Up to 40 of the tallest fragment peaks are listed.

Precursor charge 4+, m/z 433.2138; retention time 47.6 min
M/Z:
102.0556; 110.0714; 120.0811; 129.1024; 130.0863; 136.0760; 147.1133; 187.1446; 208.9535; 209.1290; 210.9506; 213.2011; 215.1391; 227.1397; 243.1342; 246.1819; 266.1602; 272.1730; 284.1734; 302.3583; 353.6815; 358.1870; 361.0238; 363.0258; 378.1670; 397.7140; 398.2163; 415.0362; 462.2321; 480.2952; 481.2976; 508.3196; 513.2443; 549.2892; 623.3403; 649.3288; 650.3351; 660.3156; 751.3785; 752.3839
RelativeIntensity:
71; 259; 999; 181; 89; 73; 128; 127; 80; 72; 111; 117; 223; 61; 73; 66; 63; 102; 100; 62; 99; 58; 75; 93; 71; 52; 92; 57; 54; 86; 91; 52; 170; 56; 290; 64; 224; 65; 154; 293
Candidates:
1. KTLHQDAEFFDNHK, 0.99
Mods: none
Theoretical neutral mass: 1728.8220 Da
Explained intensity: 54%
Backbone bonds with an ion: 8 of 13
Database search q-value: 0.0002
Measured neutral mass: 1728.826 Da
Order not shown by the fragments: K1-H4, Q5-A7
Fragment annotation:
- 147.11: y1 +K
- 284.17: y2 +H
- 398.22: y3 +N
- 513.24: y4 +D
- 660.32: y5 +F
- 480.30: b4
- 397.71: b7^2+ +QDA
- 462.23: b8^2+ +E
- 129.10: y1-18
- 130.09: y1-17
- 266.16: y2-18
- 353.68: b6-17^2+
- 187.14: internal TL-28
- 215.14: internal TL
- 102.06: immonium E
- 110.07: immonium H
- 120.08: immonium F

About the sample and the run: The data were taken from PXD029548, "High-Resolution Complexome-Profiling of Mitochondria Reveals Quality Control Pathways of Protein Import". The sample was sourced from Saccharomyces cerevisiae. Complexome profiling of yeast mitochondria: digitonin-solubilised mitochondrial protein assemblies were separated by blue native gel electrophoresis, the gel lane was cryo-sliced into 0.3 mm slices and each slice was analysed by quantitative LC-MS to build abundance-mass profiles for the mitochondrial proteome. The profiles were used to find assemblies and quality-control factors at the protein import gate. Experimental condition: material: isolated mitochondria; extract: digitonin-solubilised protein complexes, blue native gel slice; fraction: gel slice 113. The proteins were cleaved with trypsin. Which instrument? Orbitrap Exploris 480.